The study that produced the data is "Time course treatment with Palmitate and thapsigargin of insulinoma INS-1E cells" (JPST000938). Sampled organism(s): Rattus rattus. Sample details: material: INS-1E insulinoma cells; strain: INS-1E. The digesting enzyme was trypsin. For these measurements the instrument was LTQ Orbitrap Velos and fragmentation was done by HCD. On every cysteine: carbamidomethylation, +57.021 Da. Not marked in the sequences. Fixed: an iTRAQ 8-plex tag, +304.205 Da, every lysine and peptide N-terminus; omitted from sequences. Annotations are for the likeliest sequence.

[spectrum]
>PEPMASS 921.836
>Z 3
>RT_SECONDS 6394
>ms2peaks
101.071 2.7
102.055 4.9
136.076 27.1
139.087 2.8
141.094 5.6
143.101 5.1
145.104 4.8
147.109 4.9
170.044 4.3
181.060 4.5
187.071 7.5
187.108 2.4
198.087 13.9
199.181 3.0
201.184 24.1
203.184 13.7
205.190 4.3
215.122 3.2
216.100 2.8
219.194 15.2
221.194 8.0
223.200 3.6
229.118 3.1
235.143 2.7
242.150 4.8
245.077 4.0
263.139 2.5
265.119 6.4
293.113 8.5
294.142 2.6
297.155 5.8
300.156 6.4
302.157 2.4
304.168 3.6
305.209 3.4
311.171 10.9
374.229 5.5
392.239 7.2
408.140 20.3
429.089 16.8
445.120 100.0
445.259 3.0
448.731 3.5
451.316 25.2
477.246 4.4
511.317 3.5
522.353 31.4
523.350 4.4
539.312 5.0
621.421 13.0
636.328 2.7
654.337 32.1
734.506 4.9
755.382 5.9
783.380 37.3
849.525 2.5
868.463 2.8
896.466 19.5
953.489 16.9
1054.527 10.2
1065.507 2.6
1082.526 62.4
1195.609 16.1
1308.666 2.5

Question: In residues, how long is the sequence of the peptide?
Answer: It has 19 residues.

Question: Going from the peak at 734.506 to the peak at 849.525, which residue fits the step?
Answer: Spacing 115.019 -> aspartate (D), residue mass 115.027.

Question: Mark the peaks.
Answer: 451.316 [y(1)]; 522.353 [y(2)]; 621.421 [y(3)]; 734.506 [y(4)]; 849.525 [y(5)]; 392.239 [b(1)]; 539.312 [b(2)]; 654.337 [b(3)]; 783.380 [b(4)]; 896.466 [b(5)]; 953.489 [b(6)]; 1082.526 [b(7)]; 1195.609 [b(8)]; 636.328 [b(3)-H2O]; 511.317 [a(2)]; 755.382 [a(4)]; 868.463 [a(5)]; 1054.527 [a(7)]; 187.071 [GE internal]; 187.108 [SV internal]; 198.087 [QS-H2O internal]; 216.100 [QS internal]; 229.118 [DL internal]; 235.143 [VY-CO internal]; 242.150 [IQ internal]; 245.077 [DE internal]; 263.139 [VY internal]; 265.119 [YE-CO internal]; 293.113 [YE internal]; 300.156 [ELG internal]; 408.140 [YED internal]; 101.071 [immonium Q]; 102.055 [immonium E]; 136.076 [immonium Y]; 305.209 [cleaved tag]; 523.350 [y(2) M+1]

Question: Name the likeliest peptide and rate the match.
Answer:
#1 SFDELGEIIQSVYEDLVAK, 99%

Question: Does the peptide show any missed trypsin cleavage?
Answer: No, none.

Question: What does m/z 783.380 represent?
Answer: At m/z 783.380 the ion is b(4), which denotes the first 4 residues (SFDE), charge 1+.

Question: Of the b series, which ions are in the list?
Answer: b1, b2, b3, b4, b5, b6, b7 and b8.

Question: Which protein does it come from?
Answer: ATP-citrate synthase (Acly, P16638, Rattus norvegicus), residues 788 to 806.